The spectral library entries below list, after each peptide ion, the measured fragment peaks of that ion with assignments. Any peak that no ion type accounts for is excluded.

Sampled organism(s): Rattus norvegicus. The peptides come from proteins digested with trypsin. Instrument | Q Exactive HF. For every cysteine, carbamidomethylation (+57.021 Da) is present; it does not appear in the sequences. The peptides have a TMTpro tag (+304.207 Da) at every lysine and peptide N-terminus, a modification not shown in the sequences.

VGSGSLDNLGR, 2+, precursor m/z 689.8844
158.092 3 y1-NH3
175.119 10 y1
305.214 11 whole tag
376.288 5 a1
404.283 9 b1
459.267 28 y4
548.336 2 b3
674.379 2 b5-H2O
692.389 5 b5
805.476 2 b6
831.432 3 y8
918.463 3 y9
920.501 10 b7
975.485 15 y10
1034.543 5 b8
1378.761 100 prec
Confidence in the match: 99%

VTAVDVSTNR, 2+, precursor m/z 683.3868
175.119 12 y1
272.135 5 y2-NH3
305.214 8 whole tag
376.288 7 a1
404.283 12 b1
477.241 4 y4
505.330 4 b2
548.372 4 a3
559.282 3 y5-NH3
576.310 52 y5
576.366 8 b3
674.381 4 prec-H2O++
675.436 6 b4
691.337 4 y6
790.462 26 b5
861.442 5 y8
889.530 5 b6
962.489 18 y9
976.564 2 b7
1365.766 100 prec
Confidence in the match: 99%